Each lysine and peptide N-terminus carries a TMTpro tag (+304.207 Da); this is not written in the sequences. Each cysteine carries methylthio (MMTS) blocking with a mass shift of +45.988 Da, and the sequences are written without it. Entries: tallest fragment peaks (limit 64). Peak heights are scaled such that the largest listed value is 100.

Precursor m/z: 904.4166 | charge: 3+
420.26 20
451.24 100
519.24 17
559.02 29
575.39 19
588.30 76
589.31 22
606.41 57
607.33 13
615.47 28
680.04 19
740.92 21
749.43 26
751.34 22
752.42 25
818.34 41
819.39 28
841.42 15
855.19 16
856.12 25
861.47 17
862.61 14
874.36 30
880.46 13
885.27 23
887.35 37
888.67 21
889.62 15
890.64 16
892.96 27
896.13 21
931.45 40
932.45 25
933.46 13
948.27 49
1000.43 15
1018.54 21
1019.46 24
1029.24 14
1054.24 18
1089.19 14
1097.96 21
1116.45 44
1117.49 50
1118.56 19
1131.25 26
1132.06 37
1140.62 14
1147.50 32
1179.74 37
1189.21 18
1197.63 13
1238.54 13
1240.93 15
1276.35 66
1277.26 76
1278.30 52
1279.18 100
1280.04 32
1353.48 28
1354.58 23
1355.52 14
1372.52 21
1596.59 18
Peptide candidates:
  DVSPDLSCADEISECYHK (0.99)
Modifications: only the fixed ones; Elemental formula: C101[13C]14H181N23[15N]4O39S4; Calculated monoisotopic mass: 2710.2244 Da; Mass error: +1.3 ppm; Share of listed intensity explained: 37%; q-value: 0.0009; Organism: Homo sapiens
Ion assignments:
420.26 20 b1
451.24 100 y1
519.24 17 b2
559.02 29 unassigned
575.39 19 unassigned
588.30 76 y2
589.31 22 y2 isotope
606.41 57 b3
607.33 13 b3 isotope
615.47 28 y7^2+
680.04 19 y8^2+
740.92 21 unassigned
749.43 26 unassigned
751.34 22 y3
752.42 25 unassigned
818.34 41 b5
819.39 28 b5 isotope
841.42 15 unassigned
855.19 16 unassigned
856.12 25 unassigned
861.47 17 unassigned
862.61 14 unassigned
874.36 30 unassigned
880.46 13 unassigned
885.27 23 unassigned
887.35 37 unassigned
888.67 21 unassigned
889.62 15 unassigned
890.64 16 unassigned
892.96 27 unassigned
896.13 21 unassigned
931.45 40 b6
932.45 25 b6 isotope
933.46 13 unassigned
948.27 49 unassigned
1000.43 15 b7-H2O
1018.54 21 b7
1019.46 24 unassigned
1029.24 14 unassigned
1054.24 18 unassigned
1089.19 14 unassigned
1097.96 21 unassigned
1116.45 44 y6
1117.49 50 unassigned
1118.56 19 unassigned
1131.25 26 b17^2+
1132.06 37 unassigned
1140.62 14 unassigned
1147.50 32 unassigned
1179.74 37 unassigned
1189.21 18 unassigned
1197.63 13 unassigned
1238.54 13 b9
1240.93 15 unassigned
1276.35 66 unassigned
1277.26 76 unassigned
1278.30 52 unassigned
1279.18 100 unassigned
1280.04 32 unassigned
1353.48 28 b10
1354.58 23 b10 isotope
1355.52 14 unassigned
1372.52 21 unassigned
1596.59 18 unassigned

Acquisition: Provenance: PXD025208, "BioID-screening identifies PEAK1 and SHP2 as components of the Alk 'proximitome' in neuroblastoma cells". Sample source (organism): Homo sapiens. Experimental condition: strain: neuroblastoma cell line expressing inducible ALK-BirA*; material: cells; extract: streptavidin pull-down of biotinylated proteins. Proteolytic enzyme: trypsin. The mass spectrometer used was Orbitrap Fusion Lumos, with CID as the fragmentation method. MS2 resolution: low (0.5 m/z tolerance).